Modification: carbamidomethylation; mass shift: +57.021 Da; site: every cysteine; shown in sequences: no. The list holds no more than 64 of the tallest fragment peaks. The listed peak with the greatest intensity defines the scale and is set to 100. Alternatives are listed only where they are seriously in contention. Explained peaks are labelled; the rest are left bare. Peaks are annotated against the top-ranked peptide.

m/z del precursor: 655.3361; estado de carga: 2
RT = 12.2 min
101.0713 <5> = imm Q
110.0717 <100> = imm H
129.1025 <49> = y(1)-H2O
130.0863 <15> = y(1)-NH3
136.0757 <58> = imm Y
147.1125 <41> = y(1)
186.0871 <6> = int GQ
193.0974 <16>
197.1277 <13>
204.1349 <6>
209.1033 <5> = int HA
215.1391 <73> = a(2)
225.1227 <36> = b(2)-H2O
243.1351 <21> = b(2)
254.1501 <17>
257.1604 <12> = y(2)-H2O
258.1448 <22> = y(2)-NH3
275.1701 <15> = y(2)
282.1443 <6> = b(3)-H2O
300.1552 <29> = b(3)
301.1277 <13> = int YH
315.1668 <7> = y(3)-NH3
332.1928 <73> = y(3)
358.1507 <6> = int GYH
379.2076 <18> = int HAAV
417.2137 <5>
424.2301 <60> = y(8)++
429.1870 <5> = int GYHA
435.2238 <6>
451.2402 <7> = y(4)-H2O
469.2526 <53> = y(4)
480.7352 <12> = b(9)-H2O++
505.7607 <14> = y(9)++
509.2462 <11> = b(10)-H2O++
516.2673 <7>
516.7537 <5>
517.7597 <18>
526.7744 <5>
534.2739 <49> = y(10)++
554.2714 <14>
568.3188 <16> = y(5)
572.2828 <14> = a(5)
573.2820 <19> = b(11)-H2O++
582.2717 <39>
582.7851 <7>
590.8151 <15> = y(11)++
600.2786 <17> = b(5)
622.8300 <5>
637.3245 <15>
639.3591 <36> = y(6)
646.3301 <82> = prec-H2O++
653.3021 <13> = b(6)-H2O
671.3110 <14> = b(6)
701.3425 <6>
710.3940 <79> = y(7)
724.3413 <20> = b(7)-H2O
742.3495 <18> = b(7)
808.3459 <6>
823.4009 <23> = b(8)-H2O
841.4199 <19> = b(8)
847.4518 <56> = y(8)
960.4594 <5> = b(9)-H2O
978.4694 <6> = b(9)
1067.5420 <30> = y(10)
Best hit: ELGYHAAVHGQK (99%)
Calculated monoisotopic mass: 1308.6575 Da
Error: +0.1 ppm
Matched intensity: 87%
Bond coverage: 11 of 11
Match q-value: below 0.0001
From protein: Exodeoxyribonuclease III (BHS09_25950, A0AAE6G365)
Taxon: Myxococcus xanthus
Order not shown by the fragments: none

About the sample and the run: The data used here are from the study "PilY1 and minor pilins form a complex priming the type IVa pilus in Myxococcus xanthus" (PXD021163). Derived from Myxococcus xanthus DK 1622. Sample details: strain: DK1622 derivative. The digesting enzyme was trypsin. Source instrument: Q Exactive.